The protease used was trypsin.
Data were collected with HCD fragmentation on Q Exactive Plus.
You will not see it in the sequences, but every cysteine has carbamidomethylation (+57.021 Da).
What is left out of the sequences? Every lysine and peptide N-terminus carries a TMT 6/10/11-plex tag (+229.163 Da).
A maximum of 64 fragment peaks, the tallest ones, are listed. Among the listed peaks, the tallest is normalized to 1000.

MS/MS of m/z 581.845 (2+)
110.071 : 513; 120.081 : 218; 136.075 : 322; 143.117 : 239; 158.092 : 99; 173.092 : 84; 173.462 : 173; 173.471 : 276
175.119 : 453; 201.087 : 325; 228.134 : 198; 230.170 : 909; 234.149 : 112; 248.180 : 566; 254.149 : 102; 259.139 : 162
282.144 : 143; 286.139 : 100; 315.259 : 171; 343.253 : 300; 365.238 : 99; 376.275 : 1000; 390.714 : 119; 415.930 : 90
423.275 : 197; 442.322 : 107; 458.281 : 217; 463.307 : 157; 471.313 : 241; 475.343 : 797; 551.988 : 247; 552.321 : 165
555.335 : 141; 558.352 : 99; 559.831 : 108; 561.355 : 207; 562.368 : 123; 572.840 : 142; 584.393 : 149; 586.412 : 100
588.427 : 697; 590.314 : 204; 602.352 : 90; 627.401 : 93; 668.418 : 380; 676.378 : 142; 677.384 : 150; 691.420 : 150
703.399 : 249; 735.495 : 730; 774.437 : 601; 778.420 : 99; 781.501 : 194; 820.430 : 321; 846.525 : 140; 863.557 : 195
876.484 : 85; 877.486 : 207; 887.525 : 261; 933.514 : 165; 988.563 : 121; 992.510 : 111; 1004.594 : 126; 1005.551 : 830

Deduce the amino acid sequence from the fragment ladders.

Precursor m/z 581.845 at 2+ works out to 1161.675 Da neutral mass.

Start at 1.007 (a proton) and follow the b series from the N-terminus:
b1 343.253: +342.246 = L/I with the terminal +229.16
b3 590.314: +247.061 = maybe C(+57.02) + S; order not shown
b4 703.399: +113.085 = L/I
b5 774.437: +71.038 = A
b6 887.525: +113.088 = L/I
b7 988.563: +101.038 = T
Last b -> MH+ - H2O (whole peptide): 156.11 = R

From these steps alone: L<gap 247.061>LALTR. L stands for leucine or isoleucine, which have the same mass.

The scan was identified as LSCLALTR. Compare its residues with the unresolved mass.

247.061 = SC(cam) (calculated 247.063)
The whole peptide comes to 1161.674 Da, against 1161.675 measured.

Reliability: 0.99
Peaks accounted for:
- 230.170: whole tag
- 774.437: b5
- 175.119: y1
- 820.430: y7
- 343.253: b1
- 887.525: b6
- 703.399: b4
- 590.314: b3
- 315.259: a1
- 259.139: y2-NH3
- 572.840: prec-H2O^2+
- 988.563: b7
- 158.092: y1-NH3